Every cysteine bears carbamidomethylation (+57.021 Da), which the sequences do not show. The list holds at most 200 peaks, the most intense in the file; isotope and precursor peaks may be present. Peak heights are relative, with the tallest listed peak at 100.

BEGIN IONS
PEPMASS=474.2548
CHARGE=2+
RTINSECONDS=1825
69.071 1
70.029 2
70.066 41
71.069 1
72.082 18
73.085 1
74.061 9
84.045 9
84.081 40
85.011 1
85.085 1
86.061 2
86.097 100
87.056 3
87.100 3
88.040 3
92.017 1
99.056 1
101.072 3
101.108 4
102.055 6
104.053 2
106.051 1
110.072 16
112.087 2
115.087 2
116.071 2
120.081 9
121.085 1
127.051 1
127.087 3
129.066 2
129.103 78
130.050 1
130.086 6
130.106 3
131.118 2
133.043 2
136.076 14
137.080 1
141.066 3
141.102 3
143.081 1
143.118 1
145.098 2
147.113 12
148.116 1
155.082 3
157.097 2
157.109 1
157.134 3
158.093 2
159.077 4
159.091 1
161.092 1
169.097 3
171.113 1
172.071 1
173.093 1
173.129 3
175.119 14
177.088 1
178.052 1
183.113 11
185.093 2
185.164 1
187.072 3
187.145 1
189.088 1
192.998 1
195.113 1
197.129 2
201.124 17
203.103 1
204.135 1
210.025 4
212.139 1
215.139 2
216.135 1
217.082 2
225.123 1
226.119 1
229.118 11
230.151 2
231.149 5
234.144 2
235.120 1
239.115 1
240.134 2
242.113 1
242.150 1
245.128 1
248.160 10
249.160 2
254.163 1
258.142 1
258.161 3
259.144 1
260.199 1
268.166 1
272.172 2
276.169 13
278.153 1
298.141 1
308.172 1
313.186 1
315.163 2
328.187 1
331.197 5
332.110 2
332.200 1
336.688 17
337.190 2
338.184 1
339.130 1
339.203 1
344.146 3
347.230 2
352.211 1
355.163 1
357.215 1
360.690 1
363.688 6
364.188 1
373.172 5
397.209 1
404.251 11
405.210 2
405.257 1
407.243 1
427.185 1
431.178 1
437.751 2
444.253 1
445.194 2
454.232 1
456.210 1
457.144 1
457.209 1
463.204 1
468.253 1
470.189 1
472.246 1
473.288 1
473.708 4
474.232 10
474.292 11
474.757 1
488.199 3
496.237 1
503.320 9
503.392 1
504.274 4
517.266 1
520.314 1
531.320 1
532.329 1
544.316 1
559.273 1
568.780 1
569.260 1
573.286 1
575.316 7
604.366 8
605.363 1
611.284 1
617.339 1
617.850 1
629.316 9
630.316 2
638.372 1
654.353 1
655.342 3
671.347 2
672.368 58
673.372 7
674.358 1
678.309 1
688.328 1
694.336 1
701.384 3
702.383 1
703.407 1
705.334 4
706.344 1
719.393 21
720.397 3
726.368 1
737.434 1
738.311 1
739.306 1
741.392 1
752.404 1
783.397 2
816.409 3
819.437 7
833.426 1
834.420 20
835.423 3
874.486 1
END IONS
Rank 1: LN[Deamidated]DTVGVTK (near certain)
PTMs: deamidation on N2
Formula: C40H70N10O16
Monoisotopic mass: 946.4971 Da
Error: -2.2 ppm
Matched intensity: 47%
Cleavages seen: 8 of 8
Protein match: Laminin subunit alpha-3 (LAMA3, Q16787)
Protein positions: 2750-2758
Protein's organism: Homo sapiens
Residues whose order the peaks leave open: none
What each peak is: 72.08 (imm V); 73.09 (imm V 13C); 74.06 (imm T); 84.08 (imm K-NH3); 85.09 (imm K-NH3 13C); 86.10 (imm L/I); 87.10 (imm L/I 13C); 88.04 (imm D); 101.11 (imm K); 129.10 (y1-H2O); 130.09 (y1-NH3); 130.11 (y1-H2O 13C); 147.11 (y1); 148.12 (y1 13C); 201.12 (a2); 229.12 (b2); 230.15 (y2-H2O); 248.16 (y2); 332.11 (int N[Deamidated]DT); 344.15 (b3); 347.23 (y3); 357.22 (int TVGV); 373.17 (int DTVG); 404.25 (y4); 405.26 (y4 13C); 427.19 (b4-H2O); 431.18 (int N[Deamidated]DTV); 445.19 (b4); 503.32 (y5); 604.37 (y6); 701.38 (y7-H2O); 702.38 (y7-H2O 13C); 719.39 (y7); 720.40 (y7 13C); 783.40 (b8-H2O); 816.41 (y8-H2O); 834.42 (y8); 835.42 (y8 13C)

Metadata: Sample: Homo sapiens. Conditions of this sample: material: lung tissue; clinical group: adjacent non-malignant lung tissue; method: nanoLC-MS/MS, Q Exactive Plus, data-dependent, label-free. The digest was prepared with trypsin. Fragmentation = HCD.